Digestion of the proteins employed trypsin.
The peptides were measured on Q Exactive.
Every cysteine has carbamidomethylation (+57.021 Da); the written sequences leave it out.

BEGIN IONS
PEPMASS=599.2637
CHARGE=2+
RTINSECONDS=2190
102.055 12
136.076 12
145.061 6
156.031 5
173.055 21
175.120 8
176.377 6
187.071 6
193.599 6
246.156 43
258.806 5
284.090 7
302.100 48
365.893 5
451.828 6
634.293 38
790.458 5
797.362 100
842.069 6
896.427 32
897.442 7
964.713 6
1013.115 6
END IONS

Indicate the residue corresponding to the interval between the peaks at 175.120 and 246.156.
That is a gap of 71.036, so it matches alanine (A) (residue mass 71.037).

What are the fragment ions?
Imm-E at 102.055, Imm-Y at 136.076, a2 at 145.061, b2 at 173.055, y1 at 175.120, internal GE at 187.071, y2 at 246.156, b3-H2O at 284.090, b3 at 302.100, y5 at 634.293, y6 at 797.362, y7 at 896.427

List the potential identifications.
DGEVYCIDAR (99%)

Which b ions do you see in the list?
b2 and b3.

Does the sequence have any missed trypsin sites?
No site was missed.

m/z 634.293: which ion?
m/z 634.293 is y5: the last 5 residues (CIDAR), charge 1+.

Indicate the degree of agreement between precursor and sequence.
m/z (calc) = 599.2639; error = -0.3 ppm.